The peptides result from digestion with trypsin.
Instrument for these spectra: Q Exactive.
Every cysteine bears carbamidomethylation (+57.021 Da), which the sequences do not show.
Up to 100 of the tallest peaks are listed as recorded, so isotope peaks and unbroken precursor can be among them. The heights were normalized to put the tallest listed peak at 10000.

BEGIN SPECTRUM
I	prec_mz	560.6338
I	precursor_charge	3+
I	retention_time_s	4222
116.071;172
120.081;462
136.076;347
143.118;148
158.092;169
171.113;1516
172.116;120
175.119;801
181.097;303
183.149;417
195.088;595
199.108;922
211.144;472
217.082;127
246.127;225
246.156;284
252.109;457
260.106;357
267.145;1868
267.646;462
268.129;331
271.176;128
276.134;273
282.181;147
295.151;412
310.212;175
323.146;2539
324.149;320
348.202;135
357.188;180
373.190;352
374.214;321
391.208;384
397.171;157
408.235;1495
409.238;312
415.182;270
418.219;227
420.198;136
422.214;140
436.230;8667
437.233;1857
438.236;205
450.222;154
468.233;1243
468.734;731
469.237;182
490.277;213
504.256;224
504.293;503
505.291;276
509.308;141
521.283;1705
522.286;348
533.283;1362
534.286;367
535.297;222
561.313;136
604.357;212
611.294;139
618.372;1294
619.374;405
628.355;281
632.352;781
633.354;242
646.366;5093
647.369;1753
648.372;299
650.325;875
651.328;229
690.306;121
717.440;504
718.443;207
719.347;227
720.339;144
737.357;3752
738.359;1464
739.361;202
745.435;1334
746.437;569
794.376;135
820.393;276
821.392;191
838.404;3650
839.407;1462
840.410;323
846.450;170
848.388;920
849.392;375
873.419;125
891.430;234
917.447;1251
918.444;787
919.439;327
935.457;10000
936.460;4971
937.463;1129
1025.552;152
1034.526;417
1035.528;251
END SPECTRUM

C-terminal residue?
Arginine, written R.

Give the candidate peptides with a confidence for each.
  HGGAIPIVPTSEFQAR: 99%

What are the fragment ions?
{"175.119": "y1", "246.156": "y2", "374.214": "y3", "521.283": "y4", "650.325": "y5", "737.357": "y6", "838.404": "y7", "935.457": "y8", "468.233": "y8(2+)", "1034.526": "y9", "195.088": "b2", "252.109": "b3", "323.146": "b4", "436.230": "b5", "533.283": "b6", "267.145": "b6(2+)", "646.366": "b7", "745.435": "b8", "158.092": "y1-17", "357.188": "y3-17", "504.256": "y4-17", "719.347": "y6-18", "820.393": "y7-18", "917.447": "y8-18", "418.219": "b5-18", "628.355": "b7-18", "295.151": "a4", "408.235": "a5", "505.291": "a6", "618.372": "a7", "717.440": "a8", "171.113": "internal PT-28", "181.097": "internal PT-18", "183.149": "internal IP-28", "199.108": "internal PT", "211.144": "internal IP", "217.082": "internal SE", "276.134": "internal FQ", "282.181": "internal AIP", "310.212": "internal PIV", "415.182": "internal PTSE", "690.306": "internal PTSEFQ", "120.081": "imm. F", "172.116": "internal PT-28 isotope", "267.646": "b6(2+) isotope", "324.149": "b4 isotope", "409.238": "a5 isotope", "437.233": "b5 isotope", "438.236": "b5 2nd isotope", "468.734": "y8(2+) isotope", "469.237": "y8(2+) 2nd isotope", "522.286": "y4 isotope", "534.286": "b6 isotope", "619.374": "a7 isotope", "647.369": "b7 isotope", "648.372": "b7 2nd isotope", "651.328": "y5 isotope", "718.443": "a8 isotope", "738.359": "y6 isotope", "739.361": "y6 2nd isotope", "746.437": "b8 isotope", "821.392": "y7-18 isotope", "839.407": "y7 isotope", "840.410": "y7 2nd isotope", "918.444": "y8-18 isotope", "919.439": "y8-18 2nd isotope", "936.460": "y8 isotope", "937.463": "y8 2nd isotope", "1035.528": "y9 isotope"}

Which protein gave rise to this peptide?
Glutamate dehydrogenase 1, mitochondrial (LOC127361278, A0A8P4K0K0), residues 483 to 498.

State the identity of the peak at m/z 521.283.
m/z 521.283 represents y4, namely the last 4 residues (FQAR), charge 1+.

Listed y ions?
y1, y2, y3, y4, y5, y6, y7, y8 and y9.